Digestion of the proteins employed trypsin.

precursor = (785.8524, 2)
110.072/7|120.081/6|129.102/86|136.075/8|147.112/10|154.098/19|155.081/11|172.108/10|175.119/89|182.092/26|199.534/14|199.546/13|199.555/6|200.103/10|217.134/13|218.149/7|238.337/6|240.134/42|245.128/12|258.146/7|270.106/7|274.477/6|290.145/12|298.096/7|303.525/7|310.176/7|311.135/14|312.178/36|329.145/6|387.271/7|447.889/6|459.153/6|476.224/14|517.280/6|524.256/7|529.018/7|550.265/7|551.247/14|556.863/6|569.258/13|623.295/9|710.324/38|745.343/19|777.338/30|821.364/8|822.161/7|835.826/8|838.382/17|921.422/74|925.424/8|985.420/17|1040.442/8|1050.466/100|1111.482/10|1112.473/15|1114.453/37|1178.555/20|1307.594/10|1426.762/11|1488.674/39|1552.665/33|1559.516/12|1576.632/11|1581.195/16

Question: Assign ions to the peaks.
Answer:
120.081: immonium F
172.108: a_2
175.119: y_1
182.092: b_2-H2O
200.103: b_2
290.145: y_2
311.135: b_3-H2O
329.145: b_3
476.224: y_3
569.258: b_5-NH3
623.295: y_4
710.324: y_5
777.338: prec-NH3 2+
821.364: y_6-NH3
838.382: y_6
921.422: y_7-CH4SO
985.420: y_7
1050.466: y_8-CH4SO
1114.453: y_8
1178.555: y_9-CH4SO
1307.594: y_10-CH4SO

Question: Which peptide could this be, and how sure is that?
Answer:
#1 QAEKEM(+15.99)QSFWDR | 99%

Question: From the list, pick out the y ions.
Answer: y1, y2, y3, y4, y5, y6, y7 and y8.

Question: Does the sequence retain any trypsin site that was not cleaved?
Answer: 1 left uncut: after K4.

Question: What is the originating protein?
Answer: Uncharacterized protein (O17462), residues 60 to 71 (not unique: other genes encoding it, 1).

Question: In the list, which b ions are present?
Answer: b2 and b3.